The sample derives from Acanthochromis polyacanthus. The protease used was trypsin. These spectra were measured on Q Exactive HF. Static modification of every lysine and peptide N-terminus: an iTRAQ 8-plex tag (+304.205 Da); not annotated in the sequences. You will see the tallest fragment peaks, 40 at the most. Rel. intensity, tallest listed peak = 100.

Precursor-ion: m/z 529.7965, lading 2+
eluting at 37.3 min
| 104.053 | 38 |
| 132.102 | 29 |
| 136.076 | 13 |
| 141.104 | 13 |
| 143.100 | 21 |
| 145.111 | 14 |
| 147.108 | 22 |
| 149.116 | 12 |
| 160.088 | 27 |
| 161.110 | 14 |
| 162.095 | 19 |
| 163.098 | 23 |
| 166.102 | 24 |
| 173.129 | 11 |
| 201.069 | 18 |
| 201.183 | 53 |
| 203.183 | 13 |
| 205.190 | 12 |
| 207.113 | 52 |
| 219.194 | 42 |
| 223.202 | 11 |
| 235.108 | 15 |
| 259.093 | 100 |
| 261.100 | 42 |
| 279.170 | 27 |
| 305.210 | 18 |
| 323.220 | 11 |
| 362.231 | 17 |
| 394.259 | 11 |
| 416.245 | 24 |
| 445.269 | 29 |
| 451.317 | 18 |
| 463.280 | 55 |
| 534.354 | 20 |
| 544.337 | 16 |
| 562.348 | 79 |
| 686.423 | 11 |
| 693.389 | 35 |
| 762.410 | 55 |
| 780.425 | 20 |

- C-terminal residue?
  The residue is leucine or isoleucine (L/I).

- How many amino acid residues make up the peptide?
  Its length is 7 residues.

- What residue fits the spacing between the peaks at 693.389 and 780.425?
  Subtraction gives 87.036, which matches the residue mass of serine (S) (87.032).

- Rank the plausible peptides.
  GTVMSFL - very high, 99%

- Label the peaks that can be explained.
  104.053 imm. M, 132.102 y1, 279.170 y2, 305.210 cleaved tag, 362.231 b1, 445.269 b2-H2O, 463.280 b2, 534.354 a3, 544.337 b3-H2O, 562.348 b3, 693.389 b4, 762.410 b5-H2O, 780.425 b5

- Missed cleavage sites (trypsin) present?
  None present.